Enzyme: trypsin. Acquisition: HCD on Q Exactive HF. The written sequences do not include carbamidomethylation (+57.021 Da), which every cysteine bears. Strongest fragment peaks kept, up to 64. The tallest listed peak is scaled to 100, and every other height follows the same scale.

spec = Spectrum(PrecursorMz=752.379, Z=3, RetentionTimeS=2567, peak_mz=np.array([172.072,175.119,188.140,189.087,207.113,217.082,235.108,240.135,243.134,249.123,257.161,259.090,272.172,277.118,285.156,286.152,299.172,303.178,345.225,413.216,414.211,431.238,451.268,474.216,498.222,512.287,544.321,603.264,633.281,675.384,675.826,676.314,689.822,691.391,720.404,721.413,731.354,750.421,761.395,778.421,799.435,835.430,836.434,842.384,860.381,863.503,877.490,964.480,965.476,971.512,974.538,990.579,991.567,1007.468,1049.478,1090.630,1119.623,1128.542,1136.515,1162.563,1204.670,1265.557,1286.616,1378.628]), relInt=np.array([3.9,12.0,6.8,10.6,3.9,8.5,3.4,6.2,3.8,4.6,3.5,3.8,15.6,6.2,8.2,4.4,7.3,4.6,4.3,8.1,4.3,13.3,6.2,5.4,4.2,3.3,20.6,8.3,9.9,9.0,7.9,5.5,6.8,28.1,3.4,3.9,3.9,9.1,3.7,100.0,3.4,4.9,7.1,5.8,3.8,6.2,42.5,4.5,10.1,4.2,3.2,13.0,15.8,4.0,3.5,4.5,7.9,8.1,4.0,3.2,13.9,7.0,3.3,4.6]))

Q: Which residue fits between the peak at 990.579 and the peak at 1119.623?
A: A gap of 129.044 fits glutamate (E), residue mass 129.043.

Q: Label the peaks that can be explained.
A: y1 175.119; y2 303.178; y3 431.238; y4 544.321; y5 691.391; y6 778.421; y7 877.490; y8 990.579; y9 1119.623; b2 217.082; b4 474.216; b5 603.264; b6 731.354; b8 1007.468; b9 1136.515; b10 1265.557; b10++ 633.281; b11 1378.628; b11++ 689.822; y2-NH3 286.152; y3-NH3 414.211; y6-NH3 761.395; b7-H2O 842.384; a2 189.087; SF-CO internal 207.113; SF internal 235.108; EL internal 243.134; EF-CO internal 249.123; EE internal 259.090; EF internal 277.118

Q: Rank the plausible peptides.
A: {"SEKEEKEFEELVSFIQQR": "99%"}
Likely also present: DTGTYEDFVEGLR (2+, m/z 751.35): y3 345.225; y6 720.404; y7 835.430; y8 964.480